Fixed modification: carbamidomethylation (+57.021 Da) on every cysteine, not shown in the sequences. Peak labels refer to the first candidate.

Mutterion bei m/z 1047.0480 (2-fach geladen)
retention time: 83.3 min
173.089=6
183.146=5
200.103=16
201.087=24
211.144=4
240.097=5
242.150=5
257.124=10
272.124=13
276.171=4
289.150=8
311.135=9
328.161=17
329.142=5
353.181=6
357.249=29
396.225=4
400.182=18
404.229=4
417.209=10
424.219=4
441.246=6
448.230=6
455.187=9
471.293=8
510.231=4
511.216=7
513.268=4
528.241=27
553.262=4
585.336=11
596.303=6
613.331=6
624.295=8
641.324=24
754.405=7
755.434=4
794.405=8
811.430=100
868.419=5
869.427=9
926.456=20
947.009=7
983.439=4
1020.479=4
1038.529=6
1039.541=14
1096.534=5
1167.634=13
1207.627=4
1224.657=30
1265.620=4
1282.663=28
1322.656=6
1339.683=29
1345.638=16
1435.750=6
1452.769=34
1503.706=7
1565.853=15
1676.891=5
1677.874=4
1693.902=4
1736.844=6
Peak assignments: y3+ +PLK at 357.25; y4+ +N at 471.29; y5+ +N at 585.34; y7+ +PE at 811.43; y9+ +ID at 1039.54; y11+ +GK at 1224.66; y12+ +D at 1339.68; y13+ +I at 1452.77; y14+ +I at 1565.85; y15+ +Q at 1693.90; y17++ +AQ at 947.01; b2+ +AE at 201.09; b3+ +A at 272.12; b4+ +Q at 400.18; b5+ +Q at 528.24; b6+ +I at 641.32; b7+ +I at 754.41; b9+ +DG at 926.46; b11+ +KI at 1167.63; b12+ +D at 1282.66; b16+ at 1736.84; y7-NH3+ at 794.41; y11-NH3+ at 1207.63; y12-NH3+ at 1322.66; y13-NH3+ at 1435.75; y15-NH3+ at 1676.89; b5-H2O+ at 510.23; b5-NH3+ at 511.22; b6-NH3+ at 624.30; a2+ at 173.09; a6+ at 613.33; precursor-NH3++ at 1038.53; internal AQ at 200.10; internal PL at 211.14; internal QI at 242.15; internal QQ at 257.12; internal AQQ at 328.16; internal AQQI at 441.25; internal PENN at 455.19
Sequences that fit: {"AEAQQIIDGKIDPENNPLK": "99%"}
Intensity explained: 81% | Protein match: Glycine dehydrogenase (decarboxylating) (gcvP, Q5LLG8) | Residues: 869-887 | Protein's organism: Ruegeria pomeroyi | Measured neutral mass: 2092.081 Da | Stretches of unproven order: A1-E2, P13-E14, P17-K19

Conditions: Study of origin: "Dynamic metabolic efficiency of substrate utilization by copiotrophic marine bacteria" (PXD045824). The study covers Alteromonas macleodii and Ruegeria pomeroyi DSS-3. Digest: trypsin. Instrument = Orbitrap Fusion.